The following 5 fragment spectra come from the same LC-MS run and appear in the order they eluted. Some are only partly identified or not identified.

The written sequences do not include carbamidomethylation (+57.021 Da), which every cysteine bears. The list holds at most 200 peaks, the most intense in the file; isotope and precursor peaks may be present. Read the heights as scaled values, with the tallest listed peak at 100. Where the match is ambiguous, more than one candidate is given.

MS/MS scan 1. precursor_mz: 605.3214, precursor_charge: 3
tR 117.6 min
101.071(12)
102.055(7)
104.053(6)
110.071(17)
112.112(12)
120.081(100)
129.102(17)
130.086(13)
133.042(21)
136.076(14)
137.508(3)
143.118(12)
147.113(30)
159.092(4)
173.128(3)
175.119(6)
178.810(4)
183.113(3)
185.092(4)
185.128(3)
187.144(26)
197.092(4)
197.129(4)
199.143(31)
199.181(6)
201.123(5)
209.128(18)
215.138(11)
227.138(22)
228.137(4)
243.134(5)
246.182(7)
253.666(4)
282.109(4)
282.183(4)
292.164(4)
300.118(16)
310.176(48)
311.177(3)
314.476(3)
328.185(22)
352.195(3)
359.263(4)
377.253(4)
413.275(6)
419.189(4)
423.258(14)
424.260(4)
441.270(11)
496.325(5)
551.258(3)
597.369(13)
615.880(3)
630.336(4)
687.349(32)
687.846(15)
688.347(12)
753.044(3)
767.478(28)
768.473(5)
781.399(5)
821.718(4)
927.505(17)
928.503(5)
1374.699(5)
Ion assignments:
mz,ion
147.113,y1
246.182,y2
359.263,y3
496.325,y4
597.369,y5
767.478,y7
927.505,y8
687.349,y12++
227.138,b2
328.185,b3
441.270,b4
129.102,y1-H2O
130.086,y1-NH3
209.128,b2-H2O
310.176,b3-H2O
423.258,b4-H2O
112.112,a1
199.143,a2
413.275,a4
185.092,PS internal
187.144,TL-CO internal
197.129,TL-H2O internal
215.138,TL internal
282.109,PSD-H2O internal
300.118,PSD internal
352.195,LTH internal
110.071,imm. H
120.081,imm. F
133.042,imm. C(cam)
311.177,b3-H2O isotope
424.260,b4-H2O isotope
687.846,y12++ isotope
688.347,y12++ 2nd isotope
928.503,y8 isotope
Sequence: [+26.0157]-LSTLPSDFCGLTHLVK (strong, 90%)
PTMs: an acetaldehyde adduct on the N-terminus
Intensity explained: 79%
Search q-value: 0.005

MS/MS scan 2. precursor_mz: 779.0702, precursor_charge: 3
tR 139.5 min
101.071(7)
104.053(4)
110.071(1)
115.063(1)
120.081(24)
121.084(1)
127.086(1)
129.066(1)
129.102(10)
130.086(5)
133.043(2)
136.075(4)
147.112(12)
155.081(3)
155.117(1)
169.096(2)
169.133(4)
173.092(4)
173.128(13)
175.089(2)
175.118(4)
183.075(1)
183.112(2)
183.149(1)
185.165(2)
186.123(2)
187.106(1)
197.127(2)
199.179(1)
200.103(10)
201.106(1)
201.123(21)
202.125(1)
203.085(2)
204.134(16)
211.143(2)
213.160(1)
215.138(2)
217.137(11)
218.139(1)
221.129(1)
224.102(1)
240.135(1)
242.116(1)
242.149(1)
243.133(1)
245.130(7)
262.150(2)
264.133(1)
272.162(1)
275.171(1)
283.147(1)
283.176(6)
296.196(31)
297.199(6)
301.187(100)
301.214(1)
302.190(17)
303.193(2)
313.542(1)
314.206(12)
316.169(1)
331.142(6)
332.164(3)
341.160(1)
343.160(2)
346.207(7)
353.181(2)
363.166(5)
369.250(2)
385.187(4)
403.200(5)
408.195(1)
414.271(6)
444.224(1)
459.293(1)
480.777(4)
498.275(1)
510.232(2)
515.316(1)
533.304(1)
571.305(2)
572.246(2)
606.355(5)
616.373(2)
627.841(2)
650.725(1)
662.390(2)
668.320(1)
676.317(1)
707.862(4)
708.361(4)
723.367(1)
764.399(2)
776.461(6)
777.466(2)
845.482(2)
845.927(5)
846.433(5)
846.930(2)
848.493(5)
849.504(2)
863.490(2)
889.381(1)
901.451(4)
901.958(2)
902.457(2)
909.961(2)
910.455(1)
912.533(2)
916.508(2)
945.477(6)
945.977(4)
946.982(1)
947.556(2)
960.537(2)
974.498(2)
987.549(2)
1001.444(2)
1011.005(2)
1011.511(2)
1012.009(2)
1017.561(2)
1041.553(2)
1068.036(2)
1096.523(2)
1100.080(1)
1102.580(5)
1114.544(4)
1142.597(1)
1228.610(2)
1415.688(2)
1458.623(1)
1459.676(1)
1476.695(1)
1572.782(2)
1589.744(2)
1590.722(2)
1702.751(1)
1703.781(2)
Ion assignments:
mz,ion
147.112,y1
204.134,y2
301.187,y3
414.271,y4
515.316,y5
662.390,y6
912.533,y8
1041.553,y9
627.841,y11++
707.862,y12++
764.399,y13++
845.927,y14++
909.961,y15++
945.477,y16++
1011.005,y17++
201.123,b2
314.206,b3
129.102,y1-H2O
130.086,y1-NH3
186.123,y2-H2O
187.106,y2-NH3
283.176,y3-H2O
183.112,b2-H2O
296.196,b3-H2O
498.275,b5-H2O
901.451,b15-H2O++
173.128,a2
127.086,PG-CO internal
155.081,PG internal
175.089,MA-CO internal
183.149,IP-CO internal
197.127,TI-H2O internal
200.103,AQ internal
203.085,MA internal
211.143,IP internal
215.138,TI internal
217.137,IM-CO internal
245.130,IM internal
316.169,IMA internal
331.142,MAQ internal
332.164,SIM internal
343.160,NVE internal
363.166,AQY internal
403.200,SIMA internal
444.224,IMAQ internal
101.071,imm. Q
104.053,imm. M
110.071,imm. H
120.081,imm. F
133.043,imm. C(cam)
136.075,imm. Y
121.084,imm. F isotope
201.106,AQ internal isotope
202.125,b2 isotope
218.139,IM-CO internal isotope
297.199,b3-H2O isotope
302.190,y3 isotope
303.193,y3 2nd isotope
708.361,y12++ isotope
846.433,y14++ isotope
846.930,y14++ 2nd isotope
901.958,b15-H2O++ isotope
902.457,b15-H2O++ 2nd isotope
910.455,y15++ isotope
945.977,y16++ isotope
1011.511,y17++ isotope
1012.009,y17++ 2nd isotope
Sequence: LSIMAQYLCNVEHLFTIPGK as its M+1 isotope (very strong, 99%)
PTMs: only the fixed ones
Intensity explained: 74%
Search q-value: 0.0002

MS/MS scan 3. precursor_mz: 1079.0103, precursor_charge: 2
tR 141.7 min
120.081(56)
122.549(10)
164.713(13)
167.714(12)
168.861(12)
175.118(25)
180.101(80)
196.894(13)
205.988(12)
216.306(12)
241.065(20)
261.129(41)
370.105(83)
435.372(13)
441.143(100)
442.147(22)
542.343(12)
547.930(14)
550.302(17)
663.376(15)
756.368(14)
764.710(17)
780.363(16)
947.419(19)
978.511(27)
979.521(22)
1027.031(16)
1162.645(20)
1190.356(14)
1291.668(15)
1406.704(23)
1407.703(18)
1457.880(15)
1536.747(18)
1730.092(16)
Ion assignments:
mz,ion
175.118,y1
550.302,y4
663.376,y5
978.511,y8
1162.645,y10
1291.668,y11
1406.704,y12
261.129,b2
120.081,imm. F
979.521,y8 isotope
1407.703,y12 isotope
Sequence: IM[+15.9949]CSLEDEALSDLLFLDR as its M+1 isotope (strong, 90%)
PTMs: oxidation on M2
Intensity explained: 33%
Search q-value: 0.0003

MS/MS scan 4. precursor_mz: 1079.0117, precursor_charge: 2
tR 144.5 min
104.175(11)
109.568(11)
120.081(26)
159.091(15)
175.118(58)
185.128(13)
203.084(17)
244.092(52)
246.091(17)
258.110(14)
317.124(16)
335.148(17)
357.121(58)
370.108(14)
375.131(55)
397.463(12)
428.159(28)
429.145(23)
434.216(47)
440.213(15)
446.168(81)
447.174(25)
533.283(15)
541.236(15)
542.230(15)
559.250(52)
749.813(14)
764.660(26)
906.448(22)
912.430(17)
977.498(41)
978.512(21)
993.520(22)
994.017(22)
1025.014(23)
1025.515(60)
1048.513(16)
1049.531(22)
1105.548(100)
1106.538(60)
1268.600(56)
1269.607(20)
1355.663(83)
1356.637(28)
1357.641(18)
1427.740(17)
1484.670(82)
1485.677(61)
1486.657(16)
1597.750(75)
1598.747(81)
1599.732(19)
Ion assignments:
mz,ion
175.118,y1
335.148,y2
434.216,y3
533.283,y4
906.448,y7
977.498,y8
1048.513,y9
1105.548,y10
1268.600,y11
1484.670,y13
1597.750,y14
244.092,b2
375.131,b3
446.168,b4
559.250,b5
357.121,b3-H2O
428.159,b4-H2O
429.145,b4-NH3
541.236,b5-H2O
542.230,b5-NH3
185.128,AI internal
203.084,MA internal
246.091,NM internal
317.124,NMA internal
447.174,b4 isotope
1269.607,y11 isotope
1485.677,y13 isotope
1598.747,y14 isotope
Sequence: ENMAIIESYGAALMEVVCR as its M+1 isotope (very strong, 99%)
PTMs: only the fixed ones
Intensity explained: 66%
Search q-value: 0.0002

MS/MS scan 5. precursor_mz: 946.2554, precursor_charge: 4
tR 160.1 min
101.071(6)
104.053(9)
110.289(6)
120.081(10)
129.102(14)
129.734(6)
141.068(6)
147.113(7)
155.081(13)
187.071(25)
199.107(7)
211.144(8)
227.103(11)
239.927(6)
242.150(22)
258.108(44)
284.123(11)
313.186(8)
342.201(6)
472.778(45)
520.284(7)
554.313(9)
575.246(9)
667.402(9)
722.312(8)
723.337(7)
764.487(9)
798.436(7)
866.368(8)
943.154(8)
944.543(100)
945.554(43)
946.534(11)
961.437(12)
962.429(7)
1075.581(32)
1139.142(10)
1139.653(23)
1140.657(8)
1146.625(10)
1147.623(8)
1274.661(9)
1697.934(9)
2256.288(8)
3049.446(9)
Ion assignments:
mz,ion
147.113,y1
520.284,y4
944.543,y8
472.778,y8++
1075.581,y9
1146.625,y10
1274.661,y11
1139.142,y20++
187.071,b2
258.108,b3
575.246,b6
722.312,b7
866.368,b9
129.102,y1-H2O
961.437,b10-H2O
155.081,GP internal
199.107,PT internal
211.144,PL internal
227.103,PE internal
242.150,QL internal
284.123,EGP internal
313.186,IQA internal
554.313,PTLIE internal
667.402,PTLIEL internal
101.071,imm. Q
104.053,imm. M
120.081,imm. F
945.554,y8 isotope
1139.653,y20++ isotope
1147.623,y10 isotope
Sequence: DAAVM[+15.9949]AFGSILEGPEPNQLKPLVIQAMPTLIELMK as its M+1 isotope (moderate, 75%); else DAAVM[+15.9949]AFGSILEGPEPN[+0.9840]QLKPLVIQAMPTLIELMK (very weak, 10%); else other (very weak, 15%)

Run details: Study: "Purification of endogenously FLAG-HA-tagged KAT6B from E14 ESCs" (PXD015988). Sample organism: Mus musculus. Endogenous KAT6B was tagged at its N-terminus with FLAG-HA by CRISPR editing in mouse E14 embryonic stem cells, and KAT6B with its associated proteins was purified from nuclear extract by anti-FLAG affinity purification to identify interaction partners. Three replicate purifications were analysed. Sample details: strain: E14 embryonic stem cells; material: nuclear extract; genotype: endogenous N-terminal FLAG-HA-tagged Kat6b; treatment: FLAG affinity purification, bait KAT6B; extract: anti-FLAG pull-down eluate, in-gel trypsin digest. Proteolysis: trypsin. Instrument: Orbitrap Fusion Lumos (fragmentation by HCD).